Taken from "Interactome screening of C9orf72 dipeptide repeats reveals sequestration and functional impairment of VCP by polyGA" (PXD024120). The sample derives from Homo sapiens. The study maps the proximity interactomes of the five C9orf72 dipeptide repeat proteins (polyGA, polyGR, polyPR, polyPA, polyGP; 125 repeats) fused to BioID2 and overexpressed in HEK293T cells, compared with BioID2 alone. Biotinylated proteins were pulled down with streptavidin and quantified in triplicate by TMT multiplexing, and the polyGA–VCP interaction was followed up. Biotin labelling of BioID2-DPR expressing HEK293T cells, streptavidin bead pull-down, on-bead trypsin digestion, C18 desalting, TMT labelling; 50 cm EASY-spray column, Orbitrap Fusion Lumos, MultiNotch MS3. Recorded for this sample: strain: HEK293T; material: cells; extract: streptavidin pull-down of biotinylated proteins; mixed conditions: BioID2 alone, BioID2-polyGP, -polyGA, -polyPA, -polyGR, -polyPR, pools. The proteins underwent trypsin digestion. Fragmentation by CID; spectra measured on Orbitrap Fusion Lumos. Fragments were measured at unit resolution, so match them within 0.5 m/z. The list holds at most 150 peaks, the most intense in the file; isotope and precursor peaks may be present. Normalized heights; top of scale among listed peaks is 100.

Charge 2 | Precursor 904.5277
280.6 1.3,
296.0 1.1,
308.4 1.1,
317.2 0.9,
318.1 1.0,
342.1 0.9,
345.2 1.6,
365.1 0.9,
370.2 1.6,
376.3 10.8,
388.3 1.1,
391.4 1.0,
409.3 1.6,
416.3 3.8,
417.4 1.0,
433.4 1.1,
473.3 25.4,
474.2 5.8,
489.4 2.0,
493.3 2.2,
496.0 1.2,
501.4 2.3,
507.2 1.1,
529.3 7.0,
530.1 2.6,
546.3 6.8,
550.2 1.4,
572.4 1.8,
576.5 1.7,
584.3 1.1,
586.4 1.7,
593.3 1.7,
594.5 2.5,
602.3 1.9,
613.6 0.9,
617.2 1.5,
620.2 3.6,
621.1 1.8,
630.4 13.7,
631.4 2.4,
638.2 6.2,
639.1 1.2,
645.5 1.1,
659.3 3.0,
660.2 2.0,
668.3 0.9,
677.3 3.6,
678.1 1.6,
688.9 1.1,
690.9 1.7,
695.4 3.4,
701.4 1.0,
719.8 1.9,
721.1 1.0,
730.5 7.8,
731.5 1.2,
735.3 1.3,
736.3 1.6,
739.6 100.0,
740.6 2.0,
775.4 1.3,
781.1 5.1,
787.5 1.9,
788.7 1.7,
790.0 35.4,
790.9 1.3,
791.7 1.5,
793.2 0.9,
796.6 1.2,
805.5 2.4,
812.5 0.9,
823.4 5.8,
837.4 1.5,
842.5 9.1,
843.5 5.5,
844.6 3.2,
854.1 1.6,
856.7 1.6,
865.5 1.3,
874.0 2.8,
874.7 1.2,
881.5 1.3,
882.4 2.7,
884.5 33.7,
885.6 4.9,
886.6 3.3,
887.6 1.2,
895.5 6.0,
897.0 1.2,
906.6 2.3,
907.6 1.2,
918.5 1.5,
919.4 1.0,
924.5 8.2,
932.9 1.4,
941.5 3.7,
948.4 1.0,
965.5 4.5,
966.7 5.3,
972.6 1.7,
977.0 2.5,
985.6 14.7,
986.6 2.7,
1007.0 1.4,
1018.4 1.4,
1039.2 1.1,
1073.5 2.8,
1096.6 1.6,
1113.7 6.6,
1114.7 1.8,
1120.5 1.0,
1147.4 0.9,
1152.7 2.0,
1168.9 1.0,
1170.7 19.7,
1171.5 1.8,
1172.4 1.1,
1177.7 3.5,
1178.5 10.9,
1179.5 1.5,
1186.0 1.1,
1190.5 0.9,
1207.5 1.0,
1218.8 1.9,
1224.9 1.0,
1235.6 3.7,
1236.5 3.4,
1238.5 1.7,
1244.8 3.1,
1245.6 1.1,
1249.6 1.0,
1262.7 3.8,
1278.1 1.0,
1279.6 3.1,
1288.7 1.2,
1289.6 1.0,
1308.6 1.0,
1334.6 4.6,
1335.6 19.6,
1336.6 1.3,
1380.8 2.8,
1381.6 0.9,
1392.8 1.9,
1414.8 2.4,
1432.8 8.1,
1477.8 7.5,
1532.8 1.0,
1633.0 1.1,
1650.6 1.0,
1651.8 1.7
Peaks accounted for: 376.3 is y1+, 489.4 is y2+, 546.3 is y3+, 659.3 is y4+, 884.5 is y6+, 985.6 is y7+, 493.3 is y7++, 1113.7 is y8+, 1170.7 is y9+, 1380.8 is y11+, 1477.8 is y12+, 739.6 is y12++, 790.0 is y13++, 638.2 is b6+, 695.4 is b7+, 823.4 is b8+, 924.5 is b9+, 1262.7 is b12+, 1432.8 is b14+, 529.3 is y3-NH3+, 1152.7 is y9-H2O+, 677.3 is b7-H2O+, 805.5 is b8-H2O+, 906.6 is b9-H2O+, 1244.8 is b12-H2O+, 1414.8 is b14-H2O+, 895.5 is parent-H2O++, 639.1 is b6+ isotope, 885.6 is y6+ isotope, 907.6 is b9-H2O+ isotope, 986.6 is y7+ isotope, 1114.7 is y8+ isotope, 1381.6 is y11+ isotope
Peptide candidates: {"TQTPPLGQTPQLGLK[TMT6plex]": "high, 99%"}
Theoretical neutral mass: 1807.0406 Da; Precursor mass error: +0.1 ppm; Matched intensity: 53%; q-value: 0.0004; Taxon: Homo sapiens